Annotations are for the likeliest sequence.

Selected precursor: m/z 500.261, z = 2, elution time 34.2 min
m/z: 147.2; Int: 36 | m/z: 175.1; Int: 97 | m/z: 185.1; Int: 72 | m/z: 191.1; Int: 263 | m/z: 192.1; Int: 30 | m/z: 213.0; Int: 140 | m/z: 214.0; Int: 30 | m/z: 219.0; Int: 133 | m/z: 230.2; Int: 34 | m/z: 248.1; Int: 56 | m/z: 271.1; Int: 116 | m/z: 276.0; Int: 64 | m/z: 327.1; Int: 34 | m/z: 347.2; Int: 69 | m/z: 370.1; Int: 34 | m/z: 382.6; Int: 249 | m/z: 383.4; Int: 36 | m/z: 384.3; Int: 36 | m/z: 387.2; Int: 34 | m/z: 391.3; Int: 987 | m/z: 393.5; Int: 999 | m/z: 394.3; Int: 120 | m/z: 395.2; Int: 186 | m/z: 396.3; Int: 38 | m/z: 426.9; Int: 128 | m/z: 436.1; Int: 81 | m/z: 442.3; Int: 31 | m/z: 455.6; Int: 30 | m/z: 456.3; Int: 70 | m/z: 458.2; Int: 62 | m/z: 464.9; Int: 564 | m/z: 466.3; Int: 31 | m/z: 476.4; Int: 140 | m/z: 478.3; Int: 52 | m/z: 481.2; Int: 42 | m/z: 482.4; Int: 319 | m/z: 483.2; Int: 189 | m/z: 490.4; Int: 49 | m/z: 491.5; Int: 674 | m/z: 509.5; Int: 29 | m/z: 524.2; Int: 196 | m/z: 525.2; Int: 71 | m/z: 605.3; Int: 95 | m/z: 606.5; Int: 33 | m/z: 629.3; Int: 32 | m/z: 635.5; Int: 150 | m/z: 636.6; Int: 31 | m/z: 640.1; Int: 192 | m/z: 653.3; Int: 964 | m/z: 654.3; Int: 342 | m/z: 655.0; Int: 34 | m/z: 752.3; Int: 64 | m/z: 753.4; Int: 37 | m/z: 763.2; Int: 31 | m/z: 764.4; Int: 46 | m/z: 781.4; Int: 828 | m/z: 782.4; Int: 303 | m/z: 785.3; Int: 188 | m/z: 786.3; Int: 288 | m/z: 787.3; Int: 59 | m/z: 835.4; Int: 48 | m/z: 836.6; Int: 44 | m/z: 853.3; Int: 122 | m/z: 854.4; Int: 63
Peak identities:
mz,ion
147.2,y1
191.1,a2
219.0,b2
248.1,y2
327.1,y5^2+
347.2,b3
391.3,y6^2+
395.2,y3
396.3,y3 isotope
458.2,b4-H2O
464.9,y7^2+
491.5,precursor-H2O^2+
524.2,y4
525.2,y4 isotope
605.3,b5
606.5,b5 isotope
653.3,y5
654.3,y5 isotope
752.3,b6
753.4,b6 isotope
764.4,y6-NH3
781.4,y6
782.4,y6 isotope
835.4,b7-H2O
853.3,b7
854.4,b7 isotope
Sequence: AFKEEFTK
Probability: 99%
Alternatives: -
Monoisotopic mass: 998.5073 Da | Backbone bonds with an ion: 7 of 7 | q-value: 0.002 | Protein match: Superoxide dismutase (HNR31_000242, A0A7W0BXE2) | Cleavage: one end was not made by the enzyme

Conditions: The sample derives from Thermaerobacillus caldiproteolyticus. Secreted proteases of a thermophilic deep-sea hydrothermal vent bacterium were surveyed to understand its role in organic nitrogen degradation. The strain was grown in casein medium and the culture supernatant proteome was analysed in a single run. The sample: strain: 1A02591; material: culture supernatant (secretome); medium: casein medium (0.3% casein, 0.2% yeast extract, artificial seawater, pH 7.5); time: 12 h growth at 55°C; extract: TCA/acetone precipitated proteins, trypsin digest; genome: JAEILW000000000. Digestion enzyme: trypsin. Fragmentation: CID; instrument: LTQ Orbitrap Elite. Fragments were measured at unit resolution, so match them within 0.5 m/z.